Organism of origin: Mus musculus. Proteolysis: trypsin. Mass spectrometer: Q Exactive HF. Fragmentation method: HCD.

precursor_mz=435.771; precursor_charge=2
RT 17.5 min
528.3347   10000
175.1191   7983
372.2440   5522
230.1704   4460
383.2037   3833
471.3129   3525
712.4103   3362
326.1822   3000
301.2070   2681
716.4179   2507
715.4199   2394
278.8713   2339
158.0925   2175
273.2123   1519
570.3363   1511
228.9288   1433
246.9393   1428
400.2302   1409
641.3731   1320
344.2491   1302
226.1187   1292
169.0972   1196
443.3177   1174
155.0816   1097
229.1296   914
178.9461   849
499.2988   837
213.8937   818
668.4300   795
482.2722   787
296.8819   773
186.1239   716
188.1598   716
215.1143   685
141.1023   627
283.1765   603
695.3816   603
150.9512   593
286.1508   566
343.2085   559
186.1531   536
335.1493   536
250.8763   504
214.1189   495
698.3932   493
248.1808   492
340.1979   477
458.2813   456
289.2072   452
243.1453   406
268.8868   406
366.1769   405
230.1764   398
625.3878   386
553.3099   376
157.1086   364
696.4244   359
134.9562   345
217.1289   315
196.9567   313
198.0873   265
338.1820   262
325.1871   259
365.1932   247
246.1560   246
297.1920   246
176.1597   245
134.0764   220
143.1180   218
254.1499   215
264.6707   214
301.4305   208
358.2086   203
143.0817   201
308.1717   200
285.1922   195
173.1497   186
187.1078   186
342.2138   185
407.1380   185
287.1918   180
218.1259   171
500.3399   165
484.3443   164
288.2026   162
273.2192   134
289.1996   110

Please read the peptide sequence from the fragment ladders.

A neutral mass of 869.527 Da follows from the precursor at m/z 435.771 with charge 2+.

y-ion series, C-terminus onward, starting at 19.018 (water plus a proton):
y1 175.1191: +156.1013 = R
y2 246.1560: +71.0369 = A
y3 343.2085: +97.0525 = P
y4 400.2302: +57.0217 = G
y5 499.2988: +99.0686 = V
y6 570.3363: +71.0375 = A
From the last y ion to the whole peptide (MH+): 300.20 = A with the terminal +229.16

We read the b series from the N-terminus, starting from a proton (1.007):
b1 301.2070: +300.1997 = A with the terminal +229.16
b2 372.2440: +71.0370 = A
b3 471.3129: +99.0689 = V
b4 528.3347: +57.0218 = G
b5 625.3878: +97.0531 = P
b6 696.4244: +71.0366 = A
MH+ minus water minus the last b ion: 156.10 = R

This spectrum was matched to [TMT6plex]-AAVGPAR, which has a computed mass of 869.529 Da.

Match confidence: 99%
Assigned peaks:
int(PA-CO) 141.1023
int(GP) 155.0816
y1-H2O 157.1086
y1-NH3 158.0925
int(PA) 169.0972
y1 175.1191
int(GPA) 226.1187
y2-NH3 229.1296
cleaved tag 230.1704
y2 246.1560
int(VGP) 254.1499
a1 273.2123
b1 301.2070
int(AVGP) 325.1871
y3-NH3 326.1822
y3 343.2085
a2 344.2491
b2 372.2440
y4-NH3 383.2037
y4 400.2302
a3 443.3177
b3 471.3129
y5-NH3 482.2722
y5 499.2988
a4 500.3399
b4 528.3347
y6-NH3 553.3099
y6 570.3363
b5 625.3878
a6 668.4300
b6 696.4244